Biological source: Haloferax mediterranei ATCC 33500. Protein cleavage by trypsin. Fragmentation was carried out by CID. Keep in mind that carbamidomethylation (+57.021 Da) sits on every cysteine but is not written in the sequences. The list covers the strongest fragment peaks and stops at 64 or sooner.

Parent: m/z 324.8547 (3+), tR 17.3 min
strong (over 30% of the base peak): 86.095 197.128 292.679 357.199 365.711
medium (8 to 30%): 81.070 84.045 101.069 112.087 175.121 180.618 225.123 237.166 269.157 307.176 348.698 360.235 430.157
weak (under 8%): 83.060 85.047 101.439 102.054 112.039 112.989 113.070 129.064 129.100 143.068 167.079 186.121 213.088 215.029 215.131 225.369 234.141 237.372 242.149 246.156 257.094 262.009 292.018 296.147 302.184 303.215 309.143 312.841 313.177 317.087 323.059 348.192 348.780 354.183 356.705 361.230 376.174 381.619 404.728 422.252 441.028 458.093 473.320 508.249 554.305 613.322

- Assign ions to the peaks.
  175.121 y1; 303.215 y2; 360.235 y3; 180.618 y3²⁺; 473.320 y4; 237.166 y4²⁺; 365.711 y6²⁺; 422.252 y7²⁺; 613.322 b5; 292.679 y5-H2O²⁺; 356.705 y6-H2O²⁺; 357.199 y6-NH3²⁺; 225.123 b2-H2O; 102.054 a1; 242.149 int LQ; 84.045 Imm-E-H2O; 86.095 Imm-L/I; 112.087 Imm-R-NH3

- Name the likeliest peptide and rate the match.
  ELQEIGKR, confident, 99%